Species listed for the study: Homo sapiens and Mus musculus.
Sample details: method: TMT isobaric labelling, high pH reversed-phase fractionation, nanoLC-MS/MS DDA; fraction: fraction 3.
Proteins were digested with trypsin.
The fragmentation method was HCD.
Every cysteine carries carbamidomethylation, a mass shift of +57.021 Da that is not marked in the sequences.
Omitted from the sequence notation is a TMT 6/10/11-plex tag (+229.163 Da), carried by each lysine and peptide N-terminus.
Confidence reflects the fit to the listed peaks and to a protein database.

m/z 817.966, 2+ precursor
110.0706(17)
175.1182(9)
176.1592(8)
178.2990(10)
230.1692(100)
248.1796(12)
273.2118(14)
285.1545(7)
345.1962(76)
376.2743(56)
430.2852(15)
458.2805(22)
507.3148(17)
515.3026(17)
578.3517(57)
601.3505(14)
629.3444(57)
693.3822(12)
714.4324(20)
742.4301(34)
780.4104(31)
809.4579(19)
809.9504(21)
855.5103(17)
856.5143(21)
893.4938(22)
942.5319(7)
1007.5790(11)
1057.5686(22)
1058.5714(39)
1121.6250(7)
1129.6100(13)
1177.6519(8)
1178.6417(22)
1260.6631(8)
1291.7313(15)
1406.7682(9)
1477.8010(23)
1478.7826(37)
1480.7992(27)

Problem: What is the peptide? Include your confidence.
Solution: DIGNIISDAMK (confident, 99%)

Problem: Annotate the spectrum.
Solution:
| m/z | ion |
|---|---|
| 230.1692 | whole tag |
| 285.1545 | int. IGN |
| 345.1962 | b1 |
| 376.2743 | y1 |
| 430.2852 | a2 |
| 458.2805 | b2 |
| 507.3148 | y2 |
| 515.3026 | b3 |
| 578.3517 | y3 |
| 601.3505 | a4 |
| 629.3444 | b4 |
| 693.3822 | y4 |
| 714.4324 | a5 |
| 742.4301 | b5 |
| 780.4104 | y5 |
| 855.5103 | b6 |
| 893.4938 | y6 |
| 1057.5686 | b8 |
| 1177.6519 | y9 |

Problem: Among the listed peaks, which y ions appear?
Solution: y1, y2, y3, y4, y5, y6 and y9.

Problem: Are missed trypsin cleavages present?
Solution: Count: 0.

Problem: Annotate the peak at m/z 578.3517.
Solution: The ion observed at m/z 578.3517 is y3. It represents the last 3 residues (AMK), charge 1+.

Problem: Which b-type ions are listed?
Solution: b1, b2, b3, b4, b5, b6 and b8.